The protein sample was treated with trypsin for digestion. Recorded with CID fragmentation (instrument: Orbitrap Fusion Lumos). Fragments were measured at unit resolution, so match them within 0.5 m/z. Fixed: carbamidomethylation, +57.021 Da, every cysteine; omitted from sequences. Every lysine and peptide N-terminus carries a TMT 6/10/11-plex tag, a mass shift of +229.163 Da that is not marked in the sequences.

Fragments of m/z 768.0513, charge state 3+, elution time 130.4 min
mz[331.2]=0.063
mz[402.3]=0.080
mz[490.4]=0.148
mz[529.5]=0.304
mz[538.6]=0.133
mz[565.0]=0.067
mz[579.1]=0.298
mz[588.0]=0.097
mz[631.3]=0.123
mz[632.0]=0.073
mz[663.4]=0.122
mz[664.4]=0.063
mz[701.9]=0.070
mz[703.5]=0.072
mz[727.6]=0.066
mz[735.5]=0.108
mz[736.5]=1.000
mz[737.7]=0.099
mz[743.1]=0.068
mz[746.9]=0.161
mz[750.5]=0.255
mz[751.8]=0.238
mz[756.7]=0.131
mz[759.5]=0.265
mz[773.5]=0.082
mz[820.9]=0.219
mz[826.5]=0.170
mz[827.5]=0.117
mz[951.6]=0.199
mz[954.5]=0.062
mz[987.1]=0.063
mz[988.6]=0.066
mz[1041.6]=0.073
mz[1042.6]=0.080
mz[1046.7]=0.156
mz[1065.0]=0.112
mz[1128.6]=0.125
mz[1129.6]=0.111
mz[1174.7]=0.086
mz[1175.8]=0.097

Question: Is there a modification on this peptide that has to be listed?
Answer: Yes, this peptide carries oxidation on M15.

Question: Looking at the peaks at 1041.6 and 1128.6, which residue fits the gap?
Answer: It works out to 87.0, which fits serine (S) (residue mass 87.0).

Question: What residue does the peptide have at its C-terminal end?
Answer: That is arginine (R).

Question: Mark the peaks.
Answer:
331.2: y3
402.3: y4
663.4: y6
826.5: y7
954.5: y8
1041.6: y9
1128.6: y10
565.0: y10^2
529.5: b3
773.5: b5
988.6: b7
538.6: b8^2
1174.7: b9
588.0: b9^2
631.3: b10^2
820.9: b13^2
1065.0: b18^2
579.1: b9-H2O^2
664.4: y6 M+1
827.5: y7 M+1
1129.6: y10 M+1

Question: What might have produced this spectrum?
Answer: LEGMLSQSVSSQYNM(+15.99)AGVR
Confidence: almost certain

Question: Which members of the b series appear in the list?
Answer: b3, b5, b7, b8, b9, b10, b13 and b18.